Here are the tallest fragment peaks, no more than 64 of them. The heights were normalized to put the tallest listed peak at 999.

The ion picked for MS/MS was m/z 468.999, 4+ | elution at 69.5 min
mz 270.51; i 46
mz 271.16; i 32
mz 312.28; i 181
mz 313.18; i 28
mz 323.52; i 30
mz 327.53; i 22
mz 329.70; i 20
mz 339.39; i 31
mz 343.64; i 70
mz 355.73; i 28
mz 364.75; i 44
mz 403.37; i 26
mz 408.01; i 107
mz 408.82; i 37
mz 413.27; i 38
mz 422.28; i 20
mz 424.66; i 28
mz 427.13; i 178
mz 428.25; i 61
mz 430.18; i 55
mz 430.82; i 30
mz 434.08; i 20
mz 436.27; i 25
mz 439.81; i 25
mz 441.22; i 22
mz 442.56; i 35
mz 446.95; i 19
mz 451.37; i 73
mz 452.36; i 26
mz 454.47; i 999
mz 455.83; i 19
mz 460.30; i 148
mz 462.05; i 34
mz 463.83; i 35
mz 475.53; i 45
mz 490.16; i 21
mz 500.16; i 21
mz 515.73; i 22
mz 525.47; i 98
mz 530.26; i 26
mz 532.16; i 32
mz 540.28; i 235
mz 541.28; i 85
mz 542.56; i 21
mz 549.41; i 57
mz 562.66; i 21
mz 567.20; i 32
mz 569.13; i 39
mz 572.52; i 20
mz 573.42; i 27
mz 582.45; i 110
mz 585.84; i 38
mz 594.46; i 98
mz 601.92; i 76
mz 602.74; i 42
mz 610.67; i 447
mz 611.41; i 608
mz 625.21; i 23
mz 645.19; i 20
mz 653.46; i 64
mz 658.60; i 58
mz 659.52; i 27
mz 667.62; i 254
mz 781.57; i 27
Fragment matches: 610.67 [b8^2+] | 667.62 [b9^2+] | 540.28 [y4] | 312.28 [y2] | 427.13 [y3] | 582.45 [b7^2+] | 594.46 [y10^2+] | 525.47 [b6^2+] | 541.28 [y4 13C] | 653.46 [y5] | 428.25 [y3 13C] | 549.41 [b2] | 355.73 [y6^2+] | 436.27 [b1]
Proposed peptides:
* [TMTpro]-MLHEYANGLLDHR - 0.99
PTMs: a TMTpro tag on the N-terminus
Monoisotopic mass: 1871.9637 Da
Cleavages seen: 9 of 12
Protein's organism: Mus musculus
Observed mass: 1871.967 Da
Order not fixed by the main ion series: E4-A6, H12-R13

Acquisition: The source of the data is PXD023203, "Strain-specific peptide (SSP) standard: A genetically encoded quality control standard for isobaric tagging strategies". Taxon: Mus musculus. Recorded for this sample: material: liver; mixed channels: liver from 8 mouse strains (129S1/SvImJ, A/J, C57BL/6J, CAST/EiJ, NOD/ShiLtJ, NZO/HlLtJ, PWK/PhJ, WSB/EiJ). Proteins were digested with trypsin. The instrument was Orbitrap Eclipse, and the fragmentation method was CID. Fragment tolerance: 0.5 m/z.